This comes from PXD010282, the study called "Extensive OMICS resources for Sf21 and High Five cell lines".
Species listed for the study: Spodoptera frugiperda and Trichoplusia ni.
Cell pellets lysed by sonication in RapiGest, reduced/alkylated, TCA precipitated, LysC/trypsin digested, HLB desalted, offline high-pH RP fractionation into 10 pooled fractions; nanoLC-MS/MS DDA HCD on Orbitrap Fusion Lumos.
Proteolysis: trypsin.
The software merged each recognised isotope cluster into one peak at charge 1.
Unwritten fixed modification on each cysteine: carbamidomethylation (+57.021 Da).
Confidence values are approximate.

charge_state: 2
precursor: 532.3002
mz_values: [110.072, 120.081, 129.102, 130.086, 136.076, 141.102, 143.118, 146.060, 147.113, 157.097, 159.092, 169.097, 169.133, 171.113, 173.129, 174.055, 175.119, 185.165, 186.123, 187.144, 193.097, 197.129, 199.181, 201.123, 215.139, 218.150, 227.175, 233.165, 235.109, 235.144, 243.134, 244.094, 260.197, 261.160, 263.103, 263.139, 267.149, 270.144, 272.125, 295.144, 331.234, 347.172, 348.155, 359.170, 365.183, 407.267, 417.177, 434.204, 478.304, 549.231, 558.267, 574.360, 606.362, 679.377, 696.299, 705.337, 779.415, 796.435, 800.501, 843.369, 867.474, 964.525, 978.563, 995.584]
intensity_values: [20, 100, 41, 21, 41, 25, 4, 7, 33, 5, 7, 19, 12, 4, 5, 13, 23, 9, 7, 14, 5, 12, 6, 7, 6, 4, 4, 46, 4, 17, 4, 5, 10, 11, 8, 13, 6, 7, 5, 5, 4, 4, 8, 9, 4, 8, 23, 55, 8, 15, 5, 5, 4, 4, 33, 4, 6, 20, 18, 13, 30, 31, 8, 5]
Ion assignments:
120.08 → imm(F)
129.10 → y1-H2O
130.09 → y1-NH3
147.11 → y1
159.09 → imm(W)
169.13 → a2
197.13 → b2
260.20 → y2
347.17 → internal QAF
359.17 → internal PAW[+3.9949]
407.27 → y3
478.30 → y4
558.27 → internal PAW[+3.9949]QA
606.36 → y5
705.34 → internal PAW[+3.9949]QAF
779.42 → y6-NH3
796.44 → y6
867.47 → y7
964.53 → y8
Assignment: VPAW[+3.9949]QAFLK [0.90]
Formula: C52H78N12O12 | Monoisotopic mass: 1062.5862 Da | Error: -0.3 ppm | Intensity explained: 40% | Bonds covered: 8 of 8 | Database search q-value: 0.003 | Precursor neutral mass: 1062.586 Da | Order taken from the database: none